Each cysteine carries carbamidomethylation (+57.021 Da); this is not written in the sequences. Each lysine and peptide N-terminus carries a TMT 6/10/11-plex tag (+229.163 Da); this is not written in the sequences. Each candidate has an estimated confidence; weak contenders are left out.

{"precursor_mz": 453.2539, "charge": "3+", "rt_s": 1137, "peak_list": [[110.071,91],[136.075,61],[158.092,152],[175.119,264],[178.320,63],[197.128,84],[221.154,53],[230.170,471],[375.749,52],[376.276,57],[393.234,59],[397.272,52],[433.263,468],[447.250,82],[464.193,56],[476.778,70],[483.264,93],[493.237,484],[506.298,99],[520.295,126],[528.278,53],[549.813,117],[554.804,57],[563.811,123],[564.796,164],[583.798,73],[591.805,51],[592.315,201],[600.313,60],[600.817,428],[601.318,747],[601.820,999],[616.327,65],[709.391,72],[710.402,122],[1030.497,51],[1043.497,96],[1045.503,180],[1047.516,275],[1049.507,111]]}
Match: YKDSSSGR (99%)
Intensity explained: 37%
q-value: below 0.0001
From protein: SWI/SNF-related matrix-associated actin-dependent regulator of chromatin subfamily A member 4 (SMARCA4, P51532)
Protein's organism: Homo sapiens
Observed mass: 1356.740 Da
Stretches of unproven order: none
Peak labels: 136.075 (immonium Y); 158.092 (y1-NH3); 175.119 (y1); 230.170 (cleaved tag); 375.749 (b2²⁺); 393.234 (b1); 433.263 (b3²⁺); 447.250 (precursor-H2O³⁺); 476.778 (b4²⁺); 483.264 (y7²⁺); 493.237 (y5); 520.295 (b5²⁺); 554.804 (b6-H2O²⁺); 563.811 (b6²⁺)

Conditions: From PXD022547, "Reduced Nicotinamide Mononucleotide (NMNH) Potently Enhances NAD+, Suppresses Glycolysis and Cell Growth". Organism(s): Homo sapiens. Recorded for this sample: material: cultured cells. Peptides were generated by digestion with trypsin. The mass spectrometer used was Orbitrap Fusion Lumos, with HCD as the fragmentation method.